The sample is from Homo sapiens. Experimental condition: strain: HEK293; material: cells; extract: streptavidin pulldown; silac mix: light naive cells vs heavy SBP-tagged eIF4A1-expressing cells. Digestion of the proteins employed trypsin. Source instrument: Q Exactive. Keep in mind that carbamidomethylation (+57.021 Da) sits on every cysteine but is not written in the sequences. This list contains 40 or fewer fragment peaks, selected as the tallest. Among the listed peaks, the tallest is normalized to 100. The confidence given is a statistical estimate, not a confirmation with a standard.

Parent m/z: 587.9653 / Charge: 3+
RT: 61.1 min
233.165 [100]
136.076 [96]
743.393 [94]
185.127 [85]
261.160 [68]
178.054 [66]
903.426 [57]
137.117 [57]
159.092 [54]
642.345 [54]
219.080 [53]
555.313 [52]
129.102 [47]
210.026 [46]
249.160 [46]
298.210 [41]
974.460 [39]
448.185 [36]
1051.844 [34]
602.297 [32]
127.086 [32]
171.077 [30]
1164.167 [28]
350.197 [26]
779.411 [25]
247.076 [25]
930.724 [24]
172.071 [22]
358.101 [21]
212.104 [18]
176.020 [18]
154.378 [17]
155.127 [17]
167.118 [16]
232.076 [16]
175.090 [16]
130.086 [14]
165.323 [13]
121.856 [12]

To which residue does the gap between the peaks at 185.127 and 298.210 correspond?
The interval measures 113.083 and matches leucine or isoleucine (L/I), residue mass 113.084.

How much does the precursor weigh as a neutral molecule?
Take the m/z, subtract 1.00728, multiply what remains by 3, and you get 1760.874 Da.

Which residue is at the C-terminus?
Arginine, i.e. R.

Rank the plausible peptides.
1. IFVGNVSAACTSQELR[+10.0083] [0.99]

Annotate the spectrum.
167.12 -> y(1)-H2O, 185.13 -> y(1), 233.17 -> a(2), 261.16 -> b(2), 298.21 -> y(2), 555.31 -> y(4), 642.35 -> y(5), 743.39 -> y(6), 903.43 -> y(7), 974.46 -> y(8)

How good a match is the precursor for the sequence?
Taking 587.9658 as the calculated m/z, the error equals -0.8 ppm.